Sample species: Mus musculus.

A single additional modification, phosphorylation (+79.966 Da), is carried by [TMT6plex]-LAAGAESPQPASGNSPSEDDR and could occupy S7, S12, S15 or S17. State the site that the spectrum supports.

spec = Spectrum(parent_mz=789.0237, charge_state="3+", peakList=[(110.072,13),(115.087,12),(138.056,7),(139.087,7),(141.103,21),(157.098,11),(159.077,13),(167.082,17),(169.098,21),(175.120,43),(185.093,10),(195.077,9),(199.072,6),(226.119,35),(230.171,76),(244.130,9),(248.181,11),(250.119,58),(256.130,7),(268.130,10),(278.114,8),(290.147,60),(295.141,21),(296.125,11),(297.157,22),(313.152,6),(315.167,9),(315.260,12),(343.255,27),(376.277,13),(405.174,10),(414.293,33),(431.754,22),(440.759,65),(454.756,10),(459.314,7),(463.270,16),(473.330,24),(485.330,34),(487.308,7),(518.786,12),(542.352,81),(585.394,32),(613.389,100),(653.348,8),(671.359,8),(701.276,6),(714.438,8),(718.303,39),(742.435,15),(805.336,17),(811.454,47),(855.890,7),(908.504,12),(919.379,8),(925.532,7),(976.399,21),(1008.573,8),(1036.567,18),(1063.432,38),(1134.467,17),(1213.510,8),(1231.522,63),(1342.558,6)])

Placement on S7 fits y10 at 1063.432, y11 at 1134.467 and y12 at 1231.522; placement on S12 does not. Ion evidence (y10 at 1063.432, y11 at 1134.467 and y12 at 1231.522) fits S7, not S15. It is S7, and not S17, that fits y6 at 718.303, y10 at 1063.432 and y12 at 1231.522. [TMT6plex]-LAAGAES[Phospho]PQPASGNSPSEDDR, modified at S7.

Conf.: very strong, 99%
Assignments: 141.10 [internal-PA-CO]; 157.10 [internal-SP-CO]; 159.08 [internal-AS]; 167.08 [internal-SP-H2O]; 169.10 [internal-PA]; 175.12 [y1]; 185.09 [internal-SP]; 226.12 [internal-PQ]; 230.17 [tag ion]; 256.13 [internal-PAS]; 290.15 [y2]; 297.16 [internal-QPA]; 313.15 [internal-PASG]; 315.26 [a1]; 343.26 [b1]; 405.17 [y3]; 414.29 [b2]; 485.33 [b3]; 542.35 [b4]; 585.39 [a5]; 613.39 [b5]; 701.28 [y6-NH3]; 714.44 [a6]; 718.30 [y6]; 742.44 [b6]; 805.34 [y7]; 811.45 [b7-H3PO4]; 908.50 [b8-H3PO4]; 919.38 [y8]; 976.40 [y9]; 1036.57 [b9-H3PO4]; 1063.43 [y10]; 1134.47 [y11]; 1213.51 [y12-H2O]; 1231.52 [y12]; 1342.56 [y13-NH3]